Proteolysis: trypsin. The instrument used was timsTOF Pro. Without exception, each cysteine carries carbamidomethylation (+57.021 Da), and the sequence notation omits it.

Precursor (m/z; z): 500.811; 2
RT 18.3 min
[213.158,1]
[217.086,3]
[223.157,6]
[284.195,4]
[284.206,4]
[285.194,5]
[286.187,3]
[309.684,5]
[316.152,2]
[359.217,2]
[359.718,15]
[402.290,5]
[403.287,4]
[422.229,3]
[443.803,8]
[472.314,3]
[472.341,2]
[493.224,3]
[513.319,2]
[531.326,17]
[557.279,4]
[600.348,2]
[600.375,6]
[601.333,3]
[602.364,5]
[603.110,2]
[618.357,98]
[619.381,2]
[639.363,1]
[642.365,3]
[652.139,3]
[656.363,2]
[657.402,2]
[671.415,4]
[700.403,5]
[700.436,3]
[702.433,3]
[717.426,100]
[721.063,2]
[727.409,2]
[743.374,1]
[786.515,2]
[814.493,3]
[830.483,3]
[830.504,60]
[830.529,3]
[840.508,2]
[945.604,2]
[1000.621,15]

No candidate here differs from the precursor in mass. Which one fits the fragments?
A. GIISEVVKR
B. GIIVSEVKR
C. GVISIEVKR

GIIVSEVKR, listed as B. Matching the b and y ions to the spectrum gives 5 for A, 8 for B and 2 for C.

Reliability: confident
Assigned peaks:
213.158 → internal IV
284.195 → b3
286.187 → y2-NH3
309.684 → y5++
316.152 → internal VSE
359.217 → y6++
402.290 → y3
513.319 → y4-H2O
531.326 → y4
600.348 → y5-H2O
601.333 → y5-NH3
618.357 → y5
700.403 → y6-NH3
717.426 → y6
830.504 → y7
1000.621 → parent